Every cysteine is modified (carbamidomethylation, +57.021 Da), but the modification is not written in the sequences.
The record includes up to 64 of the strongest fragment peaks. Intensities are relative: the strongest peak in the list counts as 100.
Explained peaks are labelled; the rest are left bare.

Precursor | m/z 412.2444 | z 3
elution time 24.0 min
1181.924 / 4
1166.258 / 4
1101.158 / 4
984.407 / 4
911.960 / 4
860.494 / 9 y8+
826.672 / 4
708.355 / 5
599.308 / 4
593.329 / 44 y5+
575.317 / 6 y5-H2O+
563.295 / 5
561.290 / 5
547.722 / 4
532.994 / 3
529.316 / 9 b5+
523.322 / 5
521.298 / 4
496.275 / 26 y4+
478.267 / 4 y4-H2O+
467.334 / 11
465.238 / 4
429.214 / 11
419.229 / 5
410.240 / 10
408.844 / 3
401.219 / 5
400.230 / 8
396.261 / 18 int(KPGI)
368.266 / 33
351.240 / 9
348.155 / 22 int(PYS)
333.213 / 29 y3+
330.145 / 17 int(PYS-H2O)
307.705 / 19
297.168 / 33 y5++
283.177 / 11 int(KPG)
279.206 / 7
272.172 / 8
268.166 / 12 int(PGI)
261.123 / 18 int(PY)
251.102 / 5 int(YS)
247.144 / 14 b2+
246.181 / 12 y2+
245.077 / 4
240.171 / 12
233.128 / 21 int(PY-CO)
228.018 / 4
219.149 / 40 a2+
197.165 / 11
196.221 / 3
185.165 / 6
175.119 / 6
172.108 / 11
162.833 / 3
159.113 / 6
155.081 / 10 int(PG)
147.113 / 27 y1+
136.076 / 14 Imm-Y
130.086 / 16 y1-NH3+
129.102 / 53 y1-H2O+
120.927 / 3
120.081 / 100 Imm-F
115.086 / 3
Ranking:
  FVKPGIPYSVK	99%
Formula: C61H95N13O14 | Monoisotopic mass: 1233.7121 Da | Mass error: -0.6 ppm | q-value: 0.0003 | Precursor neutral mass: 1233.711 Da | Termini: one end was not made by the enzyme | Order not shown by the fragments: F1-V2, P4-G5

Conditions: Peptides were generated by digestion with trypsin. Acquired on Q Exactive.